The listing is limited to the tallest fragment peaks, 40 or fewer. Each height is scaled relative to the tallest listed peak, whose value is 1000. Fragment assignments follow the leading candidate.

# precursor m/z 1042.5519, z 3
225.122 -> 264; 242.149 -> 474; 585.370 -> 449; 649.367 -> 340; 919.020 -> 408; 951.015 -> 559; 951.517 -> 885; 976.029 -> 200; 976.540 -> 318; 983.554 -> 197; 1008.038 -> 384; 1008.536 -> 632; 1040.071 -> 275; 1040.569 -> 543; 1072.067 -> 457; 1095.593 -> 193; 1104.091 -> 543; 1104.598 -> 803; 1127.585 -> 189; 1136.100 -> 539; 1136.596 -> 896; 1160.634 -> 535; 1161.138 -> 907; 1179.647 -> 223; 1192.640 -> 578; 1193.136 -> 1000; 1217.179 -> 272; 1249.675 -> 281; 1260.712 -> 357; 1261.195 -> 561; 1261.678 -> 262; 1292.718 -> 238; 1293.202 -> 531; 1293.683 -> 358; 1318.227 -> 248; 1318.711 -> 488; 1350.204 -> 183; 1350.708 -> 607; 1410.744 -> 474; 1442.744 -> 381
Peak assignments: 1193.136 (y21++ isotope), 1161.138 (y21-CH4SO++ isotope), 1136.596 (y20++ isotope), 951.517 (y17++ isotope), 1104.598 (y20-CH4SO++ isotope), 1008.536 (y18++ isotope), 1192.640 (y21++), 951.015 (y17++), 1040.569 (y19-CH4SO++ isotope), 1104.091 (y20-CH4SO++), 1136.100 (y20++), 1160.634 (y21-CH4SO++), 242.149 (b2+), 1410.744 (y26-CH4SO++), 1072.067 (y19++), 585.370 (y5-CH4SO+), 919.020 (y17-CH4SO++), 1008.038 (y18++), 1442.744 (y26++), 649.367 (y5+), 1040.071 (y19-CH4SO++), 225.122 (b2-NH3+), 1292.718 (y23++), 983.554 (y9-CH4SO+), 1127.585 (y20-NH3++), 1350.204 (y24++)
Sequence: LQGQDSLLQQNPSLGFRPVPSVDM(ox)TLIR, probability 90%
Monoisotopic mass: 3124.6339 Da
Mass error: -0.0 ppm
Matched intensity: 73%
Bond coverage: 9 of 27
Protein: ATP1B (MEDL_16794, A0A8S3R2X9)
Position in protein: 85-112
Observed mass: 3124.634 Da
Residues whose order the peaks leave open: L1-Q2, G3-Q4, S6-L7, P12-D23, M24-R28

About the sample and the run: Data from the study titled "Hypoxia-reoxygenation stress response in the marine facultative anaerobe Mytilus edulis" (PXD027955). Sample: Mytilus edulis. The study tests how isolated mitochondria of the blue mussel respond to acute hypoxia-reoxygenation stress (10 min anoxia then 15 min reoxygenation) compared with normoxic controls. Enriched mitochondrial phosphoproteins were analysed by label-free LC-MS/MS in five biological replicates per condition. The sample: material: digestive gland mitochondria; extract: phosphoprotein enrichment; treatment: hypoxia-reoxygenation (10 min anoxia, 15 min reoxygenation). Digestion protease: trypsin. What were the spectra measured on? Q Exactive.